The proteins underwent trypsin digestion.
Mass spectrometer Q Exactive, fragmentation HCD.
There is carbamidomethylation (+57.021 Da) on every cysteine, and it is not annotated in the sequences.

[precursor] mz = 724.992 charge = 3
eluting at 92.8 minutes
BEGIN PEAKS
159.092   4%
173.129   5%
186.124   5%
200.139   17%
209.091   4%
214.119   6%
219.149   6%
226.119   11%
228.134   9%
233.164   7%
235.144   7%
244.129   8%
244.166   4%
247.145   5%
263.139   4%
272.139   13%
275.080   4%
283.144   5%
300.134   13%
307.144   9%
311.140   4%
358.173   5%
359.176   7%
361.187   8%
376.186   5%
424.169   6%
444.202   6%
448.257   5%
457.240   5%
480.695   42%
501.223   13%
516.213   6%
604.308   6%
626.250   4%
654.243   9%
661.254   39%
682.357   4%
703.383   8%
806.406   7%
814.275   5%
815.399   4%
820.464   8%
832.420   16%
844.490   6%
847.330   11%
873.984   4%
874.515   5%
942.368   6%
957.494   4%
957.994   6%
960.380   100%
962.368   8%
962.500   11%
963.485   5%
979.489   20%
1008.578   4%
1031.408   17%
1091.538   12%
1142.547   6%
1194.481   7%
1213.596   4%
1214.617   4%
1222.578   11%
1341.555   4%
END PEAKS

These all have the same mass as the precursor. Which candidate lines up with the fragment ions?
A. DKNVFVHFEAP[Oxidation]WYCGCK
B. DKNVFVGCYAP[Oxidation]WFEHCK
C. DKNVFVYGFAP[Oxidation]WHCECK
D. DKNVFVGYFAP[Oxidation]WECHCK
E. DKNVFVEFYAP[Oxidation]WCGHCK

E (DKNVFVEFYAP[Oxidation]WCGHCK).

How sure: 85%
Annotated peaks:
  307.144 y2
  444.202 y3
  501.223 y4
  661.254 y5
  847.330 y6
  424.169 y6++
  960.380 y7
  480.695 y7++
  1031.408 y8
  516.213 y8++
  1194.481 y9
  1341.555 y10
  244.129 b2
  358.173 b3
  457.240 b4
  604.308 b5
  703.383 b6
  832.420 b7
  979.489 b8
  1142.547 b9
  1213.596 b10
  226.119 b2-H2O
  815.399 b7-NH3
  186.124 internal-NV-CO
  214.119 internal-NV
  219.149 internal-VF-CO
  247.145 internal-VF
  272.139 internal-P[Oxidation]W-CO
  283.144 internal-FY-CO
  300.134 internal-P[Oxidation]W
  311.140 internal-FY
  361.187 internal-NVF
  376.186 internal-FVE
  654.243 internal-P[Oxidation]WCGH
  814.275 internal-P[Oxidation]WCGHC
  159.092 immonium W